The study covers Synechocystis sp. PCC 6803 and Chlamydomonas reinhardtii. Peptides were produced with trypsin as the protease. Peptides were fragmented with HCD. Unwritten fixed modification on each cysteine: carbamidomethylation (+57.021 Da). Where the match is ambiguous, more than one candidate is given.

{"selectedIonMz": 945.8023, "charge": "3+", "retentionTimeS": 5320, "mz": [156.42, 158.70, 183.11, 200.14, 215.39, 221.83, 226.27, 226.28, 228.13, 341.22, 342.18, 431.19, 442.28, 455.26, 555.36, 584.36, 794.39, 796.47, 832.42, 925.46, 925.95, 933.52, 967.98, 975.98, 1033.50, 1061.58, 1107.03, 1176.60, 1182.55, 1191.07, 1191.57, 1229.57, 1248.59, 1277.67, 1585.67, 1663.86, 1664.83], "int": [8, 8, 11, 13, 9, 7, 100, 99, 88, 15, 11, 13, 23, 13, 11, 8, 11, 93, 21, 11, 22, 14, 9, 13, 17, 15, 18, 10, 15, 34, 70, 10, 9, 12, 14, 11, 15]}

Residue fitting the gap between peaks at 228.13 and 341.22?
The distance between the peaks is 113.09, which fits the residue mass of leucine or isoleucine (L/I), 113.08.

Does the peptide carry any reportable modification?
The answer is no.

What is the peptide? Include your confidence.
LNLNPAFDTADSEGLTDQHPGSLPLGR 0.99

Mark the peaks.
y4: 442.28
y5: 555.36
y8: 796.47
y9: 933.52
y10: 1061.58
y12: 1277.67
y16(2+): 832.42
y18(2+): 925.46
y19(2+): 975.98
y20(2+): 1033.50
y21(2+): 1107.03
y23(2+): 1191.07
b2: 228.13
b3: 341.22
b4: 455.26
y23-17(2+): 1182.55
a2: 200.14
internal NLN: 342.18
internal PAFD: 431.19
y18(2+) M+1: 925.95
y23(2+) M+1: 1191.57

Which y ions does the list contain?
y4, y5, y8, y9, y10, y12, y16, y18, y19, y20, y21 and y23.

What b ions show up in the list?
b2, b3 and b4.